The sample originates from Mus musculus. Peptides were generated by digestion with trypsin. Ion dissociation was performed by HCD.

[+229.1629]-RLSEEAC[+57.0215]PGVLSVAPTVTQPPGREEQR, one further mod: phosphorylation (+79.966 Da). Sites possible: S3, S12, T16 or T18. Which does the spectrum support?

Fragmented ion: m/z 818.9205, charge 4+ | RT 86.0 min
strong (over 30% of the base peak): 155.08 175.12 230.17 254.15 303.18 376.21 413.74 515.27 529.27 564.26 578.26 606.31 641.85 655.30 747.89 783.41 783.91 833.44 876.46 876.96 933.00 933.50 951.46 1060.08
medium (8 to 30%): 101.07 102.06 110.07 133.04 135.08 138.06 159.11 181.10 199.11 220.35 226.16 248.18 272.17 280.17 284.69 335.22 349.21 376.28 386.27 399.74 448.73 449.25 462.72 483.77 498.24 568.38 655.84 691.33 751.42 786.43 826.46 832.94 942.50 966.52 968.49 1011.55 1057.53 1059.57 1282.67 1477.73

The modification is on S3: [+229.1629]-RLS[+79.9663]EEAC[+57.0215]PGVLSVAPTVTQPPGREEQR. Take b(7)++ at 578.26, b(9)++ at 655.30 and y(16)++ at 876.46: this evidence fits S3 and not S12. Ion(s) y(13)++ at 747.89, y(14)++ at 783.41 and y(16)++ at 876.46: match for S3, no match for T16. Evidence: y(13)++ at 747.89, y(14)++ at 783.41 and y(16)++ at 876.46. Fits S3. Does not fit T18.

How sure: secure
Fragment matches:
y(1)	175.12
y(2)	303.18
y(8)	968.49
y(13)++	747.89
y(14)++	783.41
y(15)++	832.94
y(16)++	876.46
y(17)++	933.00
y(20)++	1059.57
b(1)	386.27
b(5)++	462.72
b(6)++	498.24
b(7)++	578.26
b(9)++	655.30
y(8)-NH3	951.46
b(3)-H3PO4	568.38
b(3)-H3PO4++	284.69
b(4)-H3PO4++	349.21
b(5)-H3PO4	826.46
b(5)-H3PO4++	413.74
b(6)-H3PO4++	449.25
b(7)-H3PO4	1057.53
b(7)-H3PO4++	529.27
b(9)-H3PO4++	606.31
b(10)-H3PO4++	655.84
int. PG	155.08
int. PT-H2O	181.10
int. PT	199.11
int. PGV	254.15
immonium Q	101.07
immonium E	102.06
immonium C(cam)	133.04
tag ion	230.17
y(14)++ isotope	783.91
y(16)++ isotope	876.96
y(17)++ isotope	933.50
y(20)++ isotope	1060.08